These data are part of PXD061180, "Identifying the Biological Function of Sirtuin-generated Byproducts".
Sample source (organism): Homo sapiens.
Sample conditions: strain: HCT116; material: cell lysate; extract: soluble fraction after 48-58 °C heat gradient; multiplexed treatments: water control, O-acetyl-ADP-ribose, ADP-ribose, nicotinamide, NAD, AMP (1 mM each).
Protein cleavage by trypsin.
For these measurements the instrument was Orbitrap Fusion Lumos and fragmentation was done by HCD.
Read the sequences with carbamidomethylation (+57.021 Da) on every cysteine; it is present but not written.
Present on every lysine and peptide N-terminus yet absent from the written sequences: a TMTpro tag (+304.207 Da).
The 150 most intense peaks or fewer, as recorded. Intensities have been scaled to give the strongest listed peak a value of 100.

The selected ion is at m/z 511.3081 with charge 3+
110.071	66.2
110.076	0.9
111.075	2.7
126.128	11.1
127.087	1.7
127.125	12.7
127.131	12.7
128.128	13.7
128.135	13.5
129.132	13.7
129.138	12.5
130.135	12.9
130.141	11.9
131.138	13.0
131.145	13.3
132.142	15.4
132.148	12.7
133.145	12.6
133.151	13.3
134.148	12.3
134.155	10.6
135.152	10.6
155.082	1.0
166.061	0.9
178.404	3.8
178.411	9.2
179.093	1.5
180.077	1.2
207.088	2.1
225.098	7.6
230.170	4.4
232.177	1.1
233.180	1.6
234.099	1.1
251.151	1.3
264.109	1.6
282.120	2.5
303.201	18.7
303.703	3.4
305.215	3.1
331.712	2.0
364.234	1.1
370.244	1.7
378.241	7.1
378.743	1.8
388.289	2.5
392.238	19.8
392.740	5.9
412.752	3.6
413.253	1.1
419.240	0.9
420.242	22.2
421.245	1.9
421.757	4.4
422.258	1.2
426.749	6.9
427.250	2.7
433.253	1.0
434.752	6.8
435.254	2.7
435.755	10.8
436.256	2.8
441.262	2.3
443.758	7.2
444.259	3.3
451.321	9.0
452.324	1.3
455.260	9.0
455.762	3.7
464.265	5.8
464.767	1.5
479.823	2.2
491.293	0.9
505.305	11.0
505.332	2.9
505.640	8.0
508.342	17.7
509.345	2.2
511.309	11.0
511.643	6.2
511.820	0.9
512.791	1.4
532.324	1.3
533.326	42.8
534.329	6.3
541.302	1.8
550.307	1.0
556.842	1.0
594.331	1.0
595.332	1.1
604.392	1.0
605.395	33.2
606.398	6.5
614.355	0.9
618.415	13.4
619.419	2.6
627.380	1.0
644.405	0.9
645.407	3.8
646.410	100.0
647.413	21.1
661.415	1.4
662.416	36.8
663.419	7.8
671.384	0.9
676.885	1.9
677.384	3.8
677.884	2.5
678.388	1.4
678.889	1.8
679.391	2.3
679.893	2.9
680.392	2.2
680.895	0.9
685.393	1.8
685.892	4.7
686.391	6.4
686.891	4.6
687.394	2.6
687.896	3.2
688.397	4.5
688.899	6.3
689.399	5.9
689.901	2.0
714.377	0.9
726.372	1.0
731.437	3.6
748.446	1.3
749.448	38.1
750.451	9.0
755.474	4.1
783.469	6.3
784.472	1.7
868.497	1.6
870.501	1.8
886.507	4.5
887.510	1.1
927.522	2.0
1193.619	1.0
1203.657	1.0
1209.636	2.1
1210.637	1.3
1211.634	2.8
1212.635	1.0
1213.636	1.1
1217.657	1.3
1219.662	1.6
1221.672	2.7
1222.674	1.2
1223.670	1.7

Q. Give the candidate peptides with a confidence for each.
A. DLLHSGPGK
How sure: 99%

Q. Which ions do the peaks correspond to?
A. 110.071 -> immonium H, 111.075 -> immonium H iso1, 126.128 -> tag reporter, 127.087 -> int(GP-CO), 127.125 -> tag reporter, 127.131 -> tag reporter, 128.128 -> tag reporter, 128.135 -> tag reporter, 129.132 -> tag reporter, 129.138 -> tag reporter, 130.135 -> tag reporter, 130.141 -> tag reporter, 131.138 -> tag reporter, 131.145 -> tag reporter, 132.142 -> tag reporter, 132.148 -> tag reporter, 133.145 -> tag reporter, 133.151 -> tag reporter, 134.148 -> tag reporter, 134.155 -> tag reporter, 135.152 -> tag reporter, 155.082 -> int(GP), 207.088 -> int(HS-H2O), 225.098 -> int(HS), 251.151 -> int(LH), 264.109 -> int(HSG-H2O), 282.120 -> int(HSG), 303.201 -> y3++, 303.703 -> y3++ iso1, 305.215 -> tag ion, 331.712 -> y4++, 364.234 -> int(LLH), 392.238 -> b4++, 392.740 -> b4++ iso1, 420.242 -> b1, 421.245 -> b1 iso1, 426.749 -> b5-H2O++, 427.250 -> b5-H2O++ iso1, 434.752 -> y6-H2O++, 435.254 -> y6-H2O++ iso1, 435.755 -> b5++, 436.256 -> b5++ iso1, 443.758 -> y6++, 444.259 -> y6++ iso1, 451.321 -> y1, 452.324 -> y1 iso1, 455.260 -> b6-H2O++, 455.762 -> b6-H2O++ iso1, 464.265 -> b6++, 464.767 -> b6++ iso1, 491.293 -> y7-H2O++, 505.305 -> prec-H2O+++, 505.332 -> a2, 505.640 -> prec-H2O+++ iso1, 508.342 -> y2, 509.345 -> y2 iso1, 511.309 -> prec+++, 511.643 -> prec+++ iso1, 533.326 -> b2, 534.329 -> b2 iso1, 541.302 -> b8++, 556.842 -> y8++, 605.395 -> y3, 606.398 -> y3 iso1, 618.415 -> a3, 619.419 -> a3 iso1, 644.405 -> y4-H2O, 646.410 -> b3, 647.413 -> b3 iso1, 662.416 -> y4, 663.419 -> y4 iso1, 731.437 -> y5-H2O, 749.448 -> y5, 750.451 -> y5 iso1, 755.474 -> a4, 783.469 -> b4, 784.472 -> b4 iso1, 868.497 -> y6-H2O, 870.501 -> b5, 886.507 -> y6, 887.510 -> y6 iso1, 927.522 -> b6

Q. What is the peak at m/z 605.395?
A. It is y3 at m/z 605.395: the last 3 residues (PGK), charge 1+.